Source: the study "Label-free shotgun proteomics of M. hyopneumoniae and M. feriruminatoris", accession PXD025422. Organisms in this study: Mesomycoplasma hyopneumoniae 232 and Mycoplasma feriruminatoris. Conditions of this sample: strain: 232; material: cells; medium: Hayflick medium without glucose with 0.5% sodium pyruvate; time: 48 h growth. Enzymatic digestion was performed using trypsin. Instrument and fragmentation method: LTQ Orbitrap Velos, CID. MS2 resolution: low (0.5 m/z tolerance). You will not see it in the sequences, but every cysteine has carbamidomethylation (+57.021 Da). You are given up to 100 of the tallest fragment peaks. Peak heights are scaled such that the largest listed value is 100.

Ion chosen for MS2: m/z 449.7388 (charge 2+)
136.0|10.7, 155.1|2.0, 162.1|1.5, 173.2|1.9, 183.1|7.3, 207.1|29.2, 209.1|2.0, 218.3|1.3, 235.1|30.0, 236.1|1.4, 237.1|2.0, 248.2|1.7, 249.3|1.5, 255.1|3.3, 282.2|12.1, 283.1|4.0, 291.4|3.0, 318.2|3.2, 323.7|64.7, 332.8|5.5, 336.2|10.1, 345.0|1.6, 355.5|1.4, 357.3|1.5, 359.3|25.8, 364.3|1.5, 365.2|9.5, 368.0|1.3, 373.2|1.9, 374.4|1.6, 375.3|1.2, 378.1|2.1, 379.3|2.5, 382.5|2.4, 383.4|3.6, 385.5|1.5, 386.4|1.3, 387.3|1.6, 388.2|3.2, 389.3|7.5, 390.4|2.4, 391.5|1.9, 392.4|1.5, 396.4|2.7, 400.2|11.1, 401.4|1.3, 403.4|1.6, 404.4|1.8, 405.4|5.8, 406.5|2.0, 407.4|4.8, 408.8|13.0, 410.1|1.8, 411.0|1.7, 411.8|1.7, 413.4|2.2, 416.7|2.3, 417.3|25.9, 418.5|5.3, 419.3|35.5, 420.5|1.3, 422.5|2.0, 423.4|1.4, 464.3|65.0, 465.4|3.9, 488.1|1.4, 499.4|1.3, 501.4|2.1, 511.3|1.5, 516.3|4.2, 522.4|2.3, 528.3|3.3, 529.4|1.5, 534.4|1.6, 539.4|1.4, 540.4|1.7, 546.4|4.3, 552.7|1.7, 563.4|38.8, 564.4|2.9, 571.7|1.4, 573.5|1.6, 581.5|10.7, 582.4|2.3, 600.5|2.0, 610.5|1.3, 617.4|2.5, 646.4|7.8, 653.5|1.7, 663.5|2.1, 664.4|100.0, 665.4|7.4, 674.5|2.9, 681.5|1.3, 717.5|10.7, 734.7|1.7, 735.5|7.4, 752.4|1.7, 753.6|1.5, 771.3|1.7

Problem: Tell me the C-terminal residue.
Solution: K = lysine.

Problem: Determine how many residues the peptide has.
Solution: It has 8 residues.

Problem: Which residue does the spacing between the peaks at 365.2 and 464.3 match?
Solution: gap=99.1; residue=valine (V); residue mass=99.1

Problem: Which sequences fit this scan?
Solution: YATVVM[Oxidation]AK (0.99)

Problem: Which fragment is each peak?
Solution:
y3	365.2
y4	464.3
y5	563.4
y5++	282.2
y6	664.4
y6++	332.8
b2	235.1
b3	336.2
y5-NH3	546.4
y6-H2O	646.4
y6-H2O++	323.7
y7-H2O	717.5
y7-H2O++	359.3
b3-H2O	318.2
b4-H2O	417.3
b5-H2O	516.3
a2	207.1
b4-H2O isotope	418.5
y4 isotope	465.4
y5 isotope	564.4
y6 isotope	665.4

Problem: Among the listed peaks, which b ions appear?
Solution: b2 and b3.

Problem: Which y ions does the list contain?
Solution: y3, y4, y5 and y6.